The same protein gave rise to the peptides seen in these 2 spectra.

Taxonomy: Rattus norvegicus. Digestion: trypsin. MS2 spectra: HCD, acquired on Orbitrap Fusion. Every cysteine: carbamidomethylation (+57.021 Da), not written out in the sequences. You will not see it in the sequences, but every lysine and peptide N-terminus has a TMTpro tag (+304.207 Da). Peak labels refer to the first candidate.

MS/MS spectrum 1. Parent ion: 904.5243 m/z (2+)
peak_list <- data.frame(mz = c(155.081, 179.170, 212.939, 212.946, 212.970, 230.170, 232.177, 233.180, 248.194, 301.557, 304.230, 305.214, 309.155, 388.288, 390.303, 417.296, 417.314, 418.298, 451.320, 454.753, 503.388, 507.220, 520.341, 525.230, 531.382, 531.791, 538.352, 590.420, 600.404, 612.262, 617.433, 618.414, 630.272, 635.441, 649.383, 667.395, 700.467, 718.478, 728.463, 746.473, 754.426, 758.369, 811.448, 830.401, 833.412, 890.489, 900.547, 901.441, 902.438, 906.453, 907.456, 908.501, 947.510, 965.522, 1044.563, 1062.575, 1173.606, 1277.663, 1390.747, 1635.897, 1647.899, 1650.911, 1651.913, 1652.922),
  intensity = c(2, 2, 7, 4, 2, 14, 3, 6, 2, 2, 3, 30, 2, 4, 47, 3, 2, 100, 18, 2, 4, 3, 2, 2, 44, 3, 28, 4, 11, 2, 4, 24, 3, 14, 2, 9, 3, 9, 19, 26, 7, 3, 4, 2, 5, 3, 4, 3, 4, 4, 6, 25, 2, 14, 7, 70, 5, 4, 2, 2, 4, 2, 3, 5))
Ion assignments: 451.320 -> y1; 538.352 -> y2; 667.395 -> y3; 754.426 -> y4; 811.448 -> y5; 908.501 -> y6; 454.753 -> y6(2+); 965.522 -> y7; 1062.575 -> y8; 531.791 -> y8(2+); 1277.663 -> y10; 1390.747 -> y11; 418.298 -> b1; 531.382 -> b2; 618.414 -> b3; 746.473 -> b4; 900.547 -> b6; 520.341 -> y2-18; 649.383 -> y3-18; 890.489 -> y6-18; 947.510 -> y7-18; 1044.563 -> y8-18; 1173.606 -> y9-17; 600.404 -> b3-18; 728.463 -> b4-18; 390.303 -> a1; 503.388 -> a2; 590.420 -> a3; 718.478 -> a4; 155.081 -> int PG; 309.155 -> int PGPG; 525.230 -> int PGPGSE; 305.214 -> tag ion
ID: IISQPGPGSESK (confidence 0.99)

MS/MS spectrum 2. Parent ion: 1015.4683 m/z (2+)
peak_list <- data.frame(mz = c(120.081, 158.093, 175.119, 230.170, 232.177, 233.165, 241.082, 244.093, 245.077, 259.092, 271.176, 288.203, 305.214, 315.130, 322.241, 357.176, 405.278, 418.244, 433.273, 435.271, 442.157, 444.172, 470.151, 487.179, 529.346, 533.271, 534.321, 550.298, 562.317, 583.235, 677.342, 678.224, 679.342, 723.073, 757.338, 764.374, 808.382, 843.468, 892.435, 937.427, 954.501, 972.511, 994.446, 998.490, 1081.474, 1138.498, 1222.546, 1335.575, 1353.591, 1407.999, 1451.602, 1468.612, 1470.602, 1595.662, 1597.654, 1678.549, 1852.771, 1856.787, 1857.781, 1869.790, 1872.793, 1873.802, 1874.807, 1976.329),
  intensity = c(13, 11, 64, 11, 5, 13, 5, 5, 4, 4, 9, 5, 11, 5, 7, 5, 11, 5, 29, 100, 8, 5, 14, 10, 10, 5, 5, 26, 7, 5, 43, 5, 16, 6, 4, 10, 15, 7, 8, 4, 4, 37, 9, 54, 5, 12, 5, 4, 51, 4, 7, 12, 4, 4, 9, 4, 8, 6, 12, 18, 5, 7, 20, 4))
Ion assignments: 175.119 -> y1; 288.203 -> y2; 435.271 -> y3; 550.298 -> y4; 679.342 -> y5; 808.382 -> y6; 937.427 -> y7; 994.446 -> y8; 1081.474 -> y9; 1138.498 -> y10; 1353.591 -> y12; 1468.612 -> y13; 1597.654 -> y14; 433.273 -> b1; 562.317 -> b2; 677.342 -> b3; 764.374 -> b4; 892.435 -> b5; 1222.546 -> b9; 1595.662 -> b12; 158.093 -> y1-17; 271.176 -> y2-17; 418.244 -> y3-17; 533.271 -> y4-17; 1335.575 -> y12-18; 1451.602 -> y13-17; 405.278 -> a1; 534.321 -> a2; 241.082 -> int EE-18; 245.077 -> int ED; 259.092 -> int EE; 120.081 -> imm(F); 305.214 -> tag ion
ID: QEDSQGSGEEEDFIR (confidence 0.99)

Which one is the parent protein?
Protein piccolo (Pclo, Q9JKS6).